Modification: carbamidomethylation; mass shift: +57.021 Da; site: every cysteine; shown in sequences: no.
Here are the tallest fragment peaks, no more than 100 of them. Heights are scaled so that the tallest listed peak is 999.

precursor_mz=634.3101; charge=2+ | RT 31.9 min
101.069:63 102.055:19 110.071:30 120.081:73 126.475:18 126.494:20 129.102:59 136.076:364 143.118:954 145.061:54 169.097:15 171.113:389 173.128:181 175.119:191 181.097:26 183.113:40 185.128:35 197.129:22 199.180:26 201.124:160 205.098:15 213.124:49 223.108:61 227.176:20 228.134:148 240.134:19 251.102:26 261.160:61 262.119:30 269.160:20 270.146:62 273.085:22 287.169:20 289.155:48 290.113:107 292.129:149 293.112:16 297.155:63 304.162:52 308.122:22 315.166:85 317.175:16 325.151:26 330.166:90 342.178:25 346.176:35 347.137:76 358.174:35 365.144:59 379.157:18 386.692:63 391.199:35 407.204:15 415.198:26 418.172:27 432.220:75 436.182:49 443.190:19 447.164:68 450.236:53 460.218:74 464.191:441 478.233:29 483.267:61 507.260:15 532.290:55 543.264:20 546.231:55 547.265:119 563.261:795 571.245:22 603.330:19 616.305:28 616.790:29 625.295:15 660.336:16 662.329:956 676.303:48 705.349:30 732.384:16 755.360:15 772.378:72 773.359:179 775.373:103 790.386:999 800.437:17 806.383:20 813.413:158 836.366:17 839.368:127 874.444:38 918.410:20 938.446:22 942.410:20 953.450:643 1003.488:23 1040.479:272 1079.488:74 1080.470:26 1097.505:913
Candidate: GIGSYQVVCER
How sure: 99%
Modifications: only the fixed ones
Chemical formula: C53H86N16O18S
Calculated mass: 1266.6027 Da
Residues the ladder does not order: G1-I2
Identified fragments:
102.055: Imm-E
136.076: Imm-Y
143.118: a2
145.061: internal GS
171.113: b2
175.119: y1
223.108: internal SY-CO
228.134: b3
251.102: internal SY
287.169: a4
290.113: internal GSY-H2O
292.129: internal YQ
297.155: b4-H2O
304.162: y2
308.122: internal GSY
315.166: b4
386.692: y6-H2O^2
391.199: internal YQV
436.182: internal GSYQ
447.164: y3-NH3
450.236: a5
460.218: b5-H2O
464.191: y3
478.233: b5
546.231: y4-NH3
563.261: y4
662.329: y5
705.349: b7
772.378: y6-H2O
773.359: y6-NH3
790.386: y6
953.450: y7
1040.479: y8
1079.488: y9-H2O
1080.470: y9-NH3
1097.505: y9
Likely co-fragmented peptide: SLEVYEPM(+15.99)QR, 2+, precursor 634.30. Ions: b2 201.124, b3 330.166, y4 547.265, y6 839.368, y7 938.446

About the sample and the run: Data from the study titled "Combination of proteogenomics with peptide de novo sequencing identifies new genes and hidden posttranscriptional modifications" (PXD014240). The biological source of the sample is Sordaria macrospora. Recorded for this sample: strain: R19027 (wild type); genotype: wild type; genome: PRJNA391581; material: mycelium; time: 7 days; medium: BMM liquid medium; method: trypsin digestion, pH 8. The enzyme used for digestion was trypsin.